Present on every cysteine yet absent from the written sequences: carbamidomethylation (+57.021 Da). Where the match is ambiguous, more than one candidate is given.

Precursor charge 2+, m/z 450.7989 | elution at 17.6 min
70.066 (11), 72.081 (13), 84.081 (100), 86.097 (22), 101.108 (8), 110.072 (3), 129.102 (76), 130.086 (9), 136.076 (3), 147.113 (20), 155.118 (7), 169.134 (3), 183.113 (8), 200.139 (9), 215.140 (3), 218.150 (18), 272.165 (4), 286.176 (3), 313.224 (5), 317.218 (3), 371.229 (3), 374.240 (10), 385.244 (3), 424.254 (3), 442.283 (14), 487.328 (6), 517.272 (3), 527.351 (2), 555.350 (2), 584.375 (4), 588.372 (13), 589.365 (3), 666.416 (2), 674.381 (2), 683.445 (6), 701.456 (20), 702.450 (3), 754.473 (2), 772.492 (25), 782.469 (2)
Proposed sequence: KAITLGVAK (confident, 99%)
Calculated mass: 899.5804 Da
Error: +3.2 ppm
Matched intensity: 89%
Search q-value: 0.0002
Taxon: Anaerostipes caccae
Observed mass: 899.583 Da
Identified fragments: imm(V) = 72.08, imm(K-17) = 84.08, imm(L/I) = 86.10, a1 = 101.11, y1-18 = 129.10, y1-17 = 130.09, y1 = 147.11, b2-17 = 183.11, b2 = 200.14, internal IT = 215.14, y2 = 218.15, y6-17^2 = 286.18, b3 = 313.22, y3 = 317.22, internal TLGV = 371.23, y4 = 374.24, internal ITLG = 385.24, parent-17^2 = 442.28, y5 = 487.33, b5 = 527.35, b6 = 584.38, y6 = 588.37, b7-17 = 666.42, b7 = 683.45, y7 = 701.46, y8 = 772.49

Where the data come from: Organisms in this study: Anaerostipes caccae and Pseudoramibacter alactolyticus. Conditions of this sample: material: cells; time: mid-exponential phase. Cleavage enzyme: trypsin. The fragmentation method was HCD, and the measurements were made on Q Exactive.